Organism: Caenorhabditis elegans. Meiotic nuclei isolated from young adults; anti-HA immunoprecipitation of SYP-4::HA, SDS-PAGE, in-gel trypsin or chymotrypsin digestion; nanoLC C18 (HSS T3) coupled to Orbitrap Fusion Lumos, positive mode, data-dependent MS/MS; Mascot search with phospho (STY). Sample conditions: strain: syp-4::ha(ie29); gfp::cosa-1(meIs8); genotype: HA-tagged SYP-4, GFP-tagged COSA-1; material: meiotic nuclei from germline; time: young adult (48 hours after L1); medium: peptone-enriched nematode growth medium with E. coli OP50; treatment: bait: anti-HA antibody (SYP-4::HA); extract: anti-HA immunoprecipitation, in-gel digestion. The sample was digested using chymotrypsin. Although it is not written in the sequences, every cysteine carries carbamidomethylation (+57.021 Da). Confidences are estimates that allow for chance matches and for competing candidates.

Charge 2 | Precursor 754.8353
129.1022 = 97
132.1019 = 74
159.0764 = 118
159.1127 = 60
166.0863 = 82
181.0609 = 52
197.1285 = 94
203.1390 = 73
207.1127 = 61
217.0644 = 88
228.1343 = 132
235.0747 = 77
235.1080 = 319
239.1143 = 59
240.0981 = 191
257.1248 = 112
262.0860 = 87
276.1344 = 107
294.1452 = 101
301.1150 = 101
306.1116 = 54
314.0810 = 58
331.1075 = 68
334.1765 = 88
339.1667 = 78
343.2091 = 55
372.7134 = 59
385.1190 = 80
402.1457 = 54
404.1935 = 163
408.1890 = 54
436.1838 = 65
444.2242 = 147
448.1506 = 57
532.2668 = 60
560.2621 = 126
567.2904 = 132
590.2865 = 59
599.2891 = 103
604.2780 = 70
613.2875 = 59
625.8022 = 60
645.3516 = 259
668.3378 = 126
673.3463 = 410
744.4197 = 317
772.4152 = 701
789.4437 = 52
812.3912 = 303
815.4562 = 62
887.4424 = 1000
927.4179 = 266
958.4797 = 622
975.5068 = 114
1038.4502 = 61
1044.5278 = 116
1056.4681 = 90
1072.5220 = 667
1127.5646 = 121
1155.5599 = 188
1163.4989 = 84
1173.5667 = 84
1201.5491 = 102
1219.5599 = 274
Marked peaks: {"166.0863": "y1 +F", "567.2904": "y5", "668.3378": "y6 +T", "812.3912": "y8 +GS", "927.4179": "y9 +D", "1056.4681": "y10 +E", "339.1667": "b3 +[-17.0265]-QLN", "1038.4502": "y10-H2O", "207.1127": "b2-H2O", "436.1838": "b4-NH3", "197.1285": "a2"}
Putative peptide: [-17.0265]-QLNNEDGSTSGTRF
Probability correct: 0.90
Elemental formula: C61H93N19O26
Mass error: +1.4 ppm
Intensity explained: 14%
Cleavages seen: 7 of 13
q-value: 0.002
Source protein: MFS domain-containing protein (CELE_Y69E1A.1, Q9XW39)
Residues: 172-185
Protein's organism: Caenorhabditis elegans
Neutral mass: 1507.656 Da